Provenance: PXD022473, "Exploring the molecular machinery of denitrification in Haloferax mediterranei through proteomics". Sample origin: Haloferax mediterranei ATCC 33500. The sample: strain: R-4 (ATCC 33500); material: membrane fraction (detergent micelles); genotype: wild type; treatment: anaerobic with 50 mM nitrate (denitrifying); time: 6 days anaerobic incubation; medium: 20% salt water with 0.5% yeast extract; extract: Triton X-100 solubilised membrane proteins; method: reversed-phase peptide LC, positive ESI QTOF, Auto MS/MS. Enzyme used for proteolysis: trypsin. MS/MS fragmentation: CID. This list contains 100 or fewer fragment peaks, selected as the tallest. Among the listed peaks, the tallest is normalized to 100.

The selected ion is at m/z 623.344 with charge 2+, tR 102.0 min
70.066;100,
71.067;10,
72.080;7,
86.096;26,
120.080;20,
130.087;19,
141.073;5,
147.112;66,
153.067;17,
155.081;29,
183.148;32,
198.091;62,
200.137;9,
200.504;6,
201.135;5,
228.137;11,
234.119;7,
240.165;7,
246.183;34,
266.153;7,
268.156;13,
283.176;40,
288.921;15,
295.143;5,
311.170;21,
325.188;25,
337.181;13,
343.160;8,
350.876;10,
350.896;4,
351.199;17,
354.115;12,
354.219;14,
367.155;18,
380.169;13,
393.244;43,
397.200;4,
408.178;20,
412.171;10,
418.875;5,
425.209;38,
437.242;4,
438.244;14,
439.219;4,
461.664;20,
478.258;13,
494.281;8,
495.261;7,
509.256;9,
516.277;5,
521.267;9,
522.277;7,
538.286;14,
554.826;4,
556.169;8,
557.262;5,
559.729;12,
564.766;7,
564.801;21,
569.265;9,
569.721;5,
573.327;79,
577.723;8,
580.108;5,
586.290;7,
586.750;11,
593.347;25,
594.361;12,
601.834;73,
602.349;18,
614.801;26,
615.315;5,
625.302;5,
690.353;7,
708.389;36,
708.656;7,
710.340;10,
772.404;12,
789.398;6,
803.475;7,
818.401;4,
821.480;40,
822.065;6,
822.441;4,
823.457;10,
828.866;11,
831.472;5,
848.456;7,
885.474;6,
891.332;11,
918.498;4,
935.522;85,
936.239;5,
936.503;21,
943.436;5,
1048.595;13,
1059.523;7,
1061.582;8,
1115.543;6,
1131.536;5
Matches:
* [Carbamyl]-GPLNIDSIFVK | 0.85
Mods: carbamylation on the N-terminus
Monoisotopic mass: 1244.6765 Da
Bond coverage: 8 of 10
Protein: Large ribosomal subunit protein uL1 (rpl1P, I3R885)
Residues: 191-201
Marked peaks:
* 147.112 = y1
* 246.183 = y2
* 393.244 = y3
* 708.389 = y6
* 821.480 = y7
* 935.522 = y8
* 1048.595 = y9
* 573.327 = y10(2+)
* 198.091 = b2
* 311.170 = b3
* 425.209 = b4
* 538.286 = b5
* 130.087 = y1-NH3
* 803.475 = y7-H2O
* 918.498 = y8-NH3
* 408.178 = b4-NH3
* 521.267 = b5-NH3
* 283.176 = a3
* 343.160 = NID internal
* 70.066 = P immonium
* 72.080 = V immonium
* 86.096 = L/I immonium
* 120.080 = F immonium